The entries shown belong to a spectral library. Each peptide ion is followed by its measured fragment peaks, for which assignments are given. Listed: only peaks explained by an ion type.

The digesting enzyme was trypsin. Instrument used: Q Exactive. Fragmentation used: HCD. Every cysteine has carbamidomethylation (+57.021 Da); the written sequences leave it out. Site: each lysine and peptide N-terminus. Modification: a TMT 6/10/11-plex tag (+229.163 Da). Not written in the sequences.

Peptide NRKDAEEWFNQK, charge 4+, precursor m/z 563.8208
101.072	7	Q immonium
102.057	7	E immonium
120.082	100	F immonium
159.093	71	W immonium
230.172	72	whole tag
324.874	55	b(4)+++
376.279	66	y(1)
391.569	22	b(6)+++
434.583	63	b(7)+++
478.294	18	b(4)-NH3++
486.808	30	b(4)++
496.610	27	b(8)+++
504.339	28	y(2)
545.632	6	b(9)+++
559.564	6	precursor-NH3++++
559.814	7	precursor-NH3++++ iso1
578.336	17	b(6)-NH3++
583.647	9	b(10)+++
586.849	31	b(6)++
601.356	21	y(3)-NH3
618.383	36	y(3)
642.360	6	b(7)-H2O++
642.857	26	b(7)-NH3++
651.371	78	b(7)++
735.897	6	b(8)-NH3++
744.411	22	b(8)++
748.426	6	y(4)-NH3
765.448	10	y(4)
817.944	6	b(9)++
Conf.: high

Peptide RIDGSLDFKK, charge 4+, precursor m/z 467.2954
120.082	43	F immonium
193.642	25	b(1)++
230.173	80	whole tag
307.698	100	b(3)++
367.274	6	y(2)++
376.279	58	y(1)
379.725	11	b(5)++
440.809	40	y(3)++
493.782	48	b(7)++
498.323	39	y(4)++
554.865	10	y(5)++
597.362	13	b(3)-NH3
598.380	7	y(6)++
614.388	13	b(3)
626.893	25	y(7)++
654.383	12	b(4)-NH3
684.404	6	y(8)++
741.414	12	b(5)-NH3
986.558	15	b(7)
Conf.: high

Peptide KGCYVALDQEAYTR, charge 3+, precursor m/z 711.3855
101.072	16	Q immonium
133.044	10	C(cam) immonium
136.077	53	Y immonium
175.121	60	y(1)
230.173	100	whole tag
244.095	9	internal-DQ
259.142	12	y(2)-NH3
402.747	49	b(3)++
484.282	41	b(4)++
510.273	20	y(4)
533.816	61	b(5)++
569.333	73	b(6)++
625.879	13	b(7)++
639.318	11	y(5)
683.389	64	b(8)++
767.374	56	y(6)
811.938	10	b(10)++
812.441	15	b(10)++ iso1
847.459	9	b(11)++
882.400	15	y(7)
995.486	26	y(8)
1066.530	35	y(9)
1137.655	10	b(6)
1165.589	12	y(10)
1545.684	11	y(13)
Conf.: high

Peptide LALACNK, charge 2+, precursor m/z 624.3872
133.044	3	C(cam) immonium
230.173	100	whole tag
315.263	20	a(1)
343.258	30	b(1)
376.279	16	y(1)
386.300	7	a(2)
414.296	33	b(2)
490.324	11	y(2)
499.386	4	a(3)
527.381	19	b(3)
598.419	10	b(4)
615.873	3	precursor-NH3++
650.355	14	y(3)
721.394	19	y(4)
730.453	2	a(5)
758.452	5	b(5)
834.479	15	y(5)
872.490	3	b(6)
905.516	16	y(6)
Conf.: high

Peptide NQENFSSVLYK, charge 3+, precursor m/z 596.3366
102.057	11	E immonium
120.082	71	F immonium
136.077	12	Y immonium
230.173	58	whole tag
344.216	14	b(1)
376.279	71	y(1)
444.281	5	a(2)
472.276	32	b(2)
539.345	100	y(2)
573.324	7	a(3)
601.320	31	b(3)
652.429	50	y(3)
687.366	6	a(4)
715.364	64	b(4)
751.496	5	y(4)
834.436	7	a(5)
838.530	7	y(5)
862.432	12	b(5)
931.455	7	b(6)-H2O
949.467	11	b(6)
1018.489	27	b(7)-H2O
1036.501	9	b(7)
1135.561	4	b(8)
Conf.: high

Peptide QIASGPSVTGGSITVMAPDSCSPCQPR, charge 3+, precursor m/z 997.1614
155.083	12	internal-GP
159.078	11	internal-AS
173.130	10	internal-VT-CO
175.121	10	y(1)
185.094	11	internal-PS
201.125	9	internal-VT
216.100	8	internal-ASG
230.173	11	whole tag
272.174	31	y(2)
300.120	10	internal-PDS
358.232	18	b(1)
386.152	13	internal-PCQ
443.326	8	a(2)
471.318	27	b(2)
499.256	9	internal-PSVTGG
542.356	36	b(3)
602.251	13	y(10)++
629.387	45	b(4)
657.320	20	y(5)
668.397	10	b(5)-H2O
686.411	49	b(5)
744.351	24	y(6)
852.483	12	b(7)-H2O
870.496	44	b(7)
904.389	8	y(7)
969.567	50	b(8)
991.417	71	y(8)
1070.612	27	b(9)
1106.447	11	y(9)
1184.660	13	b(11)
1203.498	100	y(10)
1271.690	11	b(12)
1274.538	41	y(11)
1405.581	31	y(12)
Conf.: high